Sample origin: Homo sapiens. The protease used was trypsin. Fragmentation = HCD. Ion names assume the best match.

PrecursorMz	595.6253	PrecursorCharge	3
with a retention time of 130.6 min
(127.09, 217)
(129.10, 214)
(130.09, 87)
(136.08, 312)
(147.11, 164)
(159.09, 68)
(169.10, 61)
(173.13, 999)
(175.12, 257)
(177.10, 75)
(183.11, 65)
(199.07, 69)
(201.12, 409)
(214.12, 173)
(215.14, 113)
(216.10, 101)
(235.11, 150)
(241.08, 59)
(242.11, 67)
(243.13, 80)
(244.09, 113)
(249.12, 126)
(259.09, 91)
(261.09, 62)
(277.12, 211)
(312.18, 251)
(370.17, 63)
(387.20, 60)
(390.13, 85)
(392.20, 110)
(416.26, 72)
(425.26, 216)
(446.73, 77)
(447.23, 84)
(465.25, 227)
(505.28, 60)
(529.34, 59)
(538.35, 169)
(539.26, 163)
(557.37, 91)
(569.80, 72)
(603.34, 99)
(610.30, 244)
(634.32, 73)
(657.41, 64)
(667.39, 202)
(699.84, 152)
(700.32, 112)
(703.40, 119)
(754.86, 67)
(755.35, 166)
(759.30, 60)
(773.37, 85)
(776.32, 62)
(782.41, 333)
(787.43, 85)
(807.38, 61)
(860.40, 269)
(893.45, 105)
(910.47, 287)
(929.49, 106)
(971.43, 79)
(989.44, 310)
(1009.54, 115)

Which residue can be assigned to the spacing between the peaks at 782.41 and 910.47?
The spacing of 128.06 matches glutamine (Q), whose residue mass is 128.06.

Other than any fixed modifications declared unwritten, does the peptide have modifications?
Yes. Modification list: carbamylation on the N-terminus.

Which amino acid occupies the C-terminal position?
R (arginine).

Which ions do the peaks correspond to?
y_1 +R at 175.12; y_2 +H at 312.18; y_3 +I at 425.26; y_4 +L at 538.35; y_5 +E at 667.39; y_6 +D at 782.41; y_7 +Q at 910.47; y_8 +V at 1009.54; y_8(2+) at 505.28; y_9(2+) +E at 569.80; y_10(2+) +E at 634.32; y_11(2+) +M at 699.84; y_13(2+) +SQ at 807.38; b_3 +(carb)-KSQ at 387.20; b_6 +MEE at 776.32; y_7-NH3 at 893.45; y_7-H2O(2+) at 446.73; y_7-NH3(2+) at 447.23; y_12-H2O(2+) at 754.86; y_12-NH3(2+) at 755.35; b_2-NH3 at 242.11; b_3-NH3 at 370.17; b_6-NH3 at 759.30; internal MEE at 390.13

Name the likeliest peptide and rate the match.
{"(carb)-KSQMEEVQDELIHR": "99%"}
Further peaks fit a co-eluting peptide: SLESYAFNMK, 2+, precursor 595.28. Ions: y_1 at 147.11; b_2 at 201.12; y_3 at 392.20; y_4 at 539.26; y_5 at 610.30; y_6 at 773.37; y_7 at 860.40; y_8 at 989.44